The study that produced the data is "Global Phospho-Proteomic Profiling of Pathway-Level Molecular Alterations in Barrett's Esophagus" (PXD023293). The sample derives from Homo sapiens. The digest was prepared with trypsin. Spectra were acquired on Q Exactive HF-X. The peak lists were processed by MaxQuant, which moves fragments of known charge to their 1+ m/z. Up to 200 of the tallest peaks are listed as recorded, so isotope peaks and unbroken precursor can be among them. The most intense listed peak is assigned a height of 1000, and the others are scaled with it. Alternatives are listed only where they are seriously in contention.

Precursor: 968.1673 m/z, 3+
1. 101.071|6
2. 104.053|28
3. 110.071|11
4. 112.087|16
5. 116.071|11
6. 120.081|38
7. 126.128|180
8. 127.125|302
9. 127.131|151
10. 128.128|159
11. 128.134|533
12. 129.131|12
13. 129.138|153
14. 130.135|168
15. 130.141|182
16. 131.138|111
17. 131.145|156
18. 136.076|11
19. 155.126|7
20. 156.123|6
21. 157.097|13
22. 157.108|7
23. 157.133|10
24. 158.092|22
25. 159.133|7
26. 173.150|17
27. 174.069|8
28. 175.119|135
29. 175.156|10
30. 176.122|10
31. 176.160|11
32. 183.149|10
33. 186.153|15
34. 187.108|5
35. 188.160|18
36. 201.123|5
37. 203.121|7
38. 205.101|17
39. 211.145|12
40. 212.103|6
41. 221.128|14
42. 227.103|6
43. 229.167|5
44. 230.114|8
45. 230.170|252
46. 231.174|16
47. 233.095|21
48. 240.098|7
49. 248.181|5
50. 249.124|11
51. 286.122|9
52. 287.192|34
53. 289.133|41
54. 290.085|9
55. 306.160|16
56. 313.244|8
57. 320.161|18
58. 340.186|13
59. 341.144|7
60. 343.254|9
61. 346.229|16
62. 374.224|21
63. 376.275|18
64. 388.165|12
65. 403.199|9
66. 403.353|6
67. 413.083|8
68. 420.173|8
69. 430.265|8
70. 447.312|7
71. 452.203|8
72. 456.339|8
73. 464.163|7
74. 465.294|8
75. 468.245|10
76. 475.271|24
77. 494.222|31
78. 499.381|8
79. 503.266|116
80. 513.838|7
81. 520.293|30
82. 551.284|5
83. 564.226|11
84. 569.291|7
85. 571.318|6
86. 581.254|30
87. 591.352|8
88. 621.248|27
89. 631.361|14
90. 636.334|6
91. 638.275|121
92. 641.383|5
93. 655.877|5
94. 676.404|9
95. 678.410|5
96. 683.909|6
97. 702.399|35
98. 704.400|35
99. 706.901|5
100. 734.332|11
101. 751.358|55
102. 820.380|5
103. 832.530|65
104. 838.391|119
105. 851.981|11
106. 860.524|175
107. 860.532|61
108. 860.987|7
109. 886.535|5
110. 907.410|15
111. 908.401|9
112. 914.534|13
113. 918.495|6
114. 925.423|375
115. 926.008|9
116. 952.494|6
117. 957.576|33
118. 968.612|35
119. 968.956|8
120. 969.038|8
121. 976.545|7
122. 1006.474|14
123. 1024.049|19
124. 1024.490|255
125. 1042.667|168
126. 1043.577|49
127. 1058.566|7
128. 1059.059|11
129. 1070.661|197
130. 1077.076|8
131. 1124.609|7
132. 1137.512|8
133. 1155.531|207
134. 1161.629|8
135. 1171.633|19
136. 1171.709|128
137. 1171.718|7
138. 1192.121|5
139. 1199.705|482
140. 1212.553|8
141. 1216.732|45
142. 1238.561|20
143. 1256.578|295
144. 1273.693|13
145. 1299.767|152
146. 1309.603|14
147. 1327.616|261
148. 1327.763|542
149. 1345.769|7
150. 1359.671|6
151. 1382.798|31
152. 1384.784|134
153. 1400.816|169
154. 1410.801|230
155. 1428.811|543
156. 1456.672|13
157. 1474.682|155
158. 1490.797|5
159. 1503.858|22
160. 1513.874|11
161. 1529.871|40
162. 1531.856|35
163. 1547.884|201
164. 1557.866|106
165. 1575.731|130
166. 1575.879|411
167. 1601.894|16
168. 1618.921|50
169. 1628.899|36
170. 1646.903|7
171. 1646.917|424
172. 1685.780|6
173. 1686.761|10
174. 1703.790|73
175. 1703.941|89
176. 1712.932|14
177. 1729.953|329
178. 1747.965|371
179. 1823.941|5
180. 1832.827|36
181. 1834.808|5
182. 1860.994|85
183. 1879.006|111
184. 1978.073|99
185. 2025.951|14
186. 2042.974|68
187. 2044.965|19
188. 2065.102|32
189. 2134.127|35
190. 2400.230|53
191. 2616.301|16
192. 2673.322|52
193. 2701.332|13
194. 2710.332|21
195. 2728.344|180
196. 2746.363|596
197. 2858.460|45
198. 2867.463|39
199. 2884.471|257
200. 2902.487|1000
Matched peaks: y1 +R at 175.12 | y2 +M at 306.16 | y4 +GM at 494.22 | y5 +S at 581.25 | y6 +G at 638.28 | y7 +L at 751.36 | y8 +S at 838.39 | y9 +S at 925.42 | y10 +V at 1024.49 | y11 +M at 1155.53 | y12 +T at 1256.58 | y13 +A at 1327.62 | y14 +F at 1474.68 | y15 +T at 1575.73 | y16 +Q at 1703.79 | y17 +E at 1832.83 | y19 +PL at 2042.97 | y20 +K(+229.16) at 2400.23 | y22 +SE at 2616.30 | b1 +(+229.16)-G at 287.19 | b2 +S at 374.22 | b3 +E at 503.27 | b4 +K(+229.16) at 860.52 | b5 +P at 957.58 | b6 +L at 1070.66 | b7 +E at 1199.71 | b8 +Q at 1327.76 | b9 +T at 1428.81 | b10 +F at 1575.88 | b11 +A at 1646.92 | b12 +T at 1747.97 | b13 +M at 1879.01 | b14 +V at 1978.07 | b15 +S at 2065.10 | b18^2+ +SLG at 1161.63 | y1-H2O at 157.11 | y1-NH3 at 158.09 | y2-NH3 at 289.13 | y3-NH3 at 420.17 | y5-NH3 at 564.23 | y6-NH3 at 621.25 | y7-NH3 at 734.33 | y8-H2O at 820.38 | y9-H2O at 907.41 | y9-NH3 at 908.40 | y10-H2O at 1006.47 | y11-H2O at 1137.51 | y12-H2O at 1238.56 | y13-H2O at 1309.60 | y14-H2O at 1456.67 | y16-H2O at 1685.78 | y16-NH3 at 1686.76 | y19-NH3 at 2025.95 | b7-H2O^2+ at 591.35 | b8-NH3^2+ at 655.88 | b9-H2O at 1410.80 | b10-H2O at 1557.87 | b11-H2O at 1628.90 | b12-H2O at 1729.95 | b13-H2O at 1860.99 | b15-H2O^2+ at 1024.05 | b16-H2O at 2134.13 | b17-NH3^2+ at 1124.61 | a2 at 346.23 | a3 at 475.27 | a4 at 832.53 | a6 at 1042.67 | a7 at 1171.71 | a8 at 1299.77 | a9 at 1400.82 | a10 at 1547.88 | a11 at 1618.92 | prec at 2902.49 | int PL-CO at 183.15 | int VS at 187.11 | int SL at 201.12 | int TM-CO at 205.10 | int PL at 211.15 | int QT-H2O at 212.10 | int TF-CO at 221.13 | int QT at 230.11 | int TM at 233.10 | int TF at 249.12 | int TFA at 320.16 | int PLE at 340.19 | int ATMV at 403.20 | int PLEQ at 468.25 | int PLEQT at 569.29 | Q immonium at 101.07 | M immonium at 104.05 | R-NH3 immonium at 112.09 | F immonium at 120.08 | cleaved tag at 230.17 | reporter at 126.13 | reporter at 127.13 | reporter at 127.13 | reporter at 128.13 | reporter at 128.13 | reporter at 129.13 | reporter at 129.14 | reporter at 130.14 | reporter at 130.14 | reporter at 131.14 | reporter at 131.15 | y1 isotope at 176.12 | cleaved tag isotope at 231.17
Assignment: (+229.16)-GSEK(+229.16)PLEQTFATMVSSLGSGMMR
Estimated confidence: very strong
Alternative assignments: n/a
Modified residues: a TMT 6/10/11-plex tag on the N-terminus and a TMT 6/10/11-plex tag on K4 | Elemental formula: C118[13C]8H210N30[15N]2O39S3 | Calculated monoisotopic mass: 2901.4804 Da | Matched intensity: 83% | Source protein: Phosphatidylinositol-3-phosphatase SAC1 (SACM1L, Q9NTJ5) | Organism: Homo sapiens | Stretches of unproven order: G20-M21